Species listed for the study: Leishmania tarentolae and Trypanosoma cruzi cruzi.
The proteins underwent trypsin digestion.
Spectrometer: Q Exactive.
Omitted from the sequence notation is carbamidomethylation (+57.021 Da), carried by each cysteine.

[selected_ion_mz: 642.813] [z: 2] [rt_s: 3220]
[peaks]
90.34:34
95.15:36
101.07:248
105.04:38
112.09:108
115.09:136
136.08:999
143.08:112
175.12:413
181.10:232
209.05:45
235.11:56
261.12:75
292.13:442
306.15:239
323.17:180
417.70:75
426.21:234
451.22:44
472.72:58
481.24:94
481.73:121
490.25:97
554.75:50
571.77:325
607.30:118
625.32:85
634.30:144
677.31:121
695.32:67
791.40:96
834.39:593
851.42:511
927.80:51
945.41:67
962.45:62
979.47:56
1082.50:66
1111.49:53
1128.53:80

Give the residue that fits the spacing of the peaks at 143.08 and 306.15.
Taking the difference yields 163.07, in agreement with tyrosine (Y), residue mass 163.06.

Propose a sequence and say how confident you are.
AAYQPEMYRR, very high, 99%

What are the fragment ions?
175.12 -> y1, 625.32 -> y4, 851.42 -> y6, 426.21 -> y6(2+), 979.47 -> y7, 490.25 -> y7(2+), 571.77 -> y8(2+), 607.30 -> y9(2+), 143.08 -> b2, 306.15 -> b3, 834.39 -> y6-17, 417.70 -> y6-17(2+), 962.45 -> y7-17, 481.24 -> y7-18(2+), 481.73 -> y7-17(2+), 115.09 -> a2, 634.30 -> precursor-17(2+), 235.11 -> internal AY, 292.13 -> internal YQ, 451.22 -> internal MYR, 677.31 -> internal PEMYR, 101.07 -> imm. Q, 112.09 -> imm. R-17, 136.08 -> imm. Y

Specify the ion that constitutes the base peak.
m/z 136.08, ion imm. Y, the immonium ion of tyrosine.